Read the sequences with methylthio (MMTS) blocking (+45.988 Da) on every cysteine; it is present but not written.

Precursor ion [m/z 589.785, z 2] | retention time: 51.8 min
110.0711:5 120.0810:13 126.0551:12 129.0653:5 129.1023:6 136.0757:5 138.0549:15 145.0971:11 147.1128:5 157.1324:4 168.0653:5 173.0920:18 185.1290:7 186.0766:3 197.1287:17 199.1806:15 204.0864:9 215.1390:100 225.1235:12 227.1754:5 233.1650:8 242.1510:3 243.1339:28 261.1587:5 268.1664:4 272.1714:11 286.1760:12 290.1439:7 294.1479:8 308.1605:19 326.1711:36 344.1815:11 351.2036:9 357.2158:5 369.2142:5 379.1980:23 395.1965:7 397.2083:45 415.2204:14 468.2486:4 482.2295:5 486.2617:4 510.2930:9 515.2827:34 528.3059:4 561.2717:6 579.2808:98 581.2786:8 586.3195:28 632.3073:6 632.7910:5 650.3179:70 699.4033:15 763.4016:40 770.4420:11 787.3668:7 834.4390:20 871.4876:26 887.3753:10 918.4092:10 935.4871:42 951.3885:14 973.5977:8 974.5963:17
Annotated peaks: imm(F) = 120.0810 | a2 = 233.1650 | b2 = 261.1587 | p-17^2+ = 581.2786 | y8 = 787.3668 | y9 = 918.4092
Peptide: FLMGTNAPDGR (0.60)
Precursor neutral mass: 1177.555 Da
Probable co-eluting peptide: EITALAPSTM[+15.9949]K, 2+, precursor 589.31. Ions: y1 = 147.1128 | b2 = 243.1339 | y2 = 294.1479 | b3 = 344.1815 | y3 = 395.1965 | b4 = 415.2204 | y4 = 482.2295 | b5 = 528.3059 | y5 = 579.2808 | y6 = 650.3179 | y7 = 763.4016 | y8 = 834.4390 | y9 = 935.4871

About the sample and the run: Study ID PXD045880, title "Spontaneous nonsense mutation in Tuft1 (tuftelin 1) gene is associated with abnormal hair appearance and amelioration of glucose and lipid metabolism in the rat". Organism of origin: Rattus norvegicus. Conditions of this sample: strain: BXH6 recombinant inbred; material: liver; genotype: Tuft1 nonsense mutant. Proteins were digested with trypsin. The instrument in this experiment was Orbitrap Exploris 480; ions were fragmented by HCD.